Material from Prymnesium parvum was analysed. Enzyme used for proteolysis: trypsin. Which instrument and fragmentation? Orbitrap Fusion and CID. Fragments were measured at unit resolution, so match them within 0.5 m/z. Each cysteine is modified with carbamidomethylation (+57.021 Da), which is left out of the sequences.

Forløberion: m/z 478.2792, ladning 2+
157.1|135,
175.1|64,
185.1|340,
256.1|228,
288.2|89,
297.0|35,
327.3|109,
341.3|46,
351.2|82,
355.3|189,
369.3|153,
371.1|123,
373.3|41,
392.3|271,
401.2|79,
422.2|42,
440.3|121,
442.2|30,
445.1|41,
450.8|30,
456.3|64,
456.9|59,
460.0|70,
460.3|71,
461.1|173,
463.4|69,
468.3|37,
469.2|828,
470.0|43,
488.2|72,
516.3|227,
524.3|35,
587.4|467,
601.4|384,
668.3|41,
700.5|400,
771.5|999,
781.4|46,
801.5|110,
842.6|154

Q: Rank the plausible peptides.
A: GPTLADLLR
Est. probability: 99%

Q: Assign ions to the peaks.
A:
y1-H2O: 157.1
y1: 175.1
b3: 256.1
y2: 288.2
a4: 341.3
b4-H2O: 351.2
b4: 369.3
y7-H2O^2: 392.3
b5-H2O: 422.2
b5: 440.3
parent-H2O^2: 469.2
y4: 516.3
y5: 587.4
b7: 668.3
y6: 700.5
b8: 781.4
y7: 801.5

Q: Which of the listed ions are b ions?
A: b3, b4, b5, b7 and b8.

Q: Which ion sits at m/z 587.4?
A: The peak at m/z 587.4 comes from y5, that is, the last 5 residues (ADLLR), charge 1+.